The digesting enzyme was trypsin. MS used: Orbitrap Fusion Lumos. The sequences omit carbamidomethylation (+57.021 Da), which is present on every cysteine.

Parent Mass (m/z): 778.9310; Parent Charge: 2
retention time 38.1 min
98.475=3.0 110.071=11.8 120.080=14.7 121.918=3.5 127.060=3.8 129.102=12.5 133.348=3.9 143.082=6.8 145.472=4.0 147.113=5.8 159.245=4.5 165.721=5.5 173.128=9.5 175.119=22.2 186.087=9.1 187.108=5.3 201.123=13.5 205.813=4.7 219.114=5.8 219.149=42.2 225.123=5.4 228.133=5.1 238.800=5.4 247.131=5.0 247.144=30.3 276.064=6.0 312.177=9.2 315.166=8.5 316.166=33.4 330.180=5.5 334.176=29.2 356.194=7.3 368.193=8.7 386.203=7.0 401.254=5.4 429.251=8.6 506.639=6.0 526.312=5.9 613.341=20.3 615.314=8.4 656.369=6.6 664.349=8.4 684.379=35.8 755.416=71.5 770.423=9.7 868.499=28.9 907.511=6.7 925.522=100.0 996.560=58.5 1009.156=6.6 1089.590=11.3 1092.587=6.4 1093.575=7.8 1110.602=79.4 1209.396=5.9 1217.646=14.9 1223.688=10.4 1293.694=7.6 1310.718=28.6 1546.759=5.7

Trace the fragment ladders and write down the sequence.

The neutral mass calculated from the precursor m/z 778.9310 and charge 2+ is 1555.847 Da.

We read the y series from the C-terminus, starting from water plus a proton (19.018):
y1 175.119: +156.101 = R
y2 312.177: +137.058 = H
y4 526.312: +214.135 = a gap, perhaps L/I + T
y5 613.341: +87.029 = S
y6 684.379: +71.038 = A
y7 755.416: +71.037 = A
y8 868.499: +113.083 = L/I
y9 925.522: +57.023 = G
y10 996.560: +71.038 = A
y11 1110.602: +114.042 = N
y12 1223.688: +113.086 = L/I
y13 1310.718: +87.030 = S
Going from the last y ion to the whole peptide (MH+): 246.14 = a gap, perhaps F + V

b fragments, read from the N-terminus, starting with one proton (1.007):
b2 247.144: +246.137 = a gap, perhaps F + V
b3 334.176: +87.032 = S

Putting the steps together: [gap 246.137]SLNAGLAAS[gap 214.135]HR. This is not a full sequence. L is written for L/I.

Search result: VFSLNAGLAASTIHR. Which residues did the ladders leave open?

Gap 246.137 -> VF (246.137)
Gap 214.135 -> TI (214.132)
Its calculated mass is 1555.847 Da, and the precursor gives 1555.847.

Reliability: 0.99
Peaks accounted for:
imm(H) 110.071
imm(F) 120.080
internal-AA 143.082
internal-SL-CO 173.128
y1 175.119
internal-NA 186.087
internal-SL 201.123
a2 219.149
internal-LN 228.133
b2 247.144
y2 312.177
internal-SLN 315.166
b3-H2O 316.166
b3 334.176
internal-LNAG 356.194
internal-SLNA 386.203
b4-H2O 429.251
y4 526.312
y5 613.341
b6-NH3 615.314
y6 684.379
y7 755.416
parent-NH3++ 770.423
y8 868.499
y9-H2O 907.511
y9 925.522
y10 996.560
y11-H2O 1092.587
y11-NH3 1093.575
y11 1110.602
y12 1223.688
y13-NH3 1293.694
y13 1310.718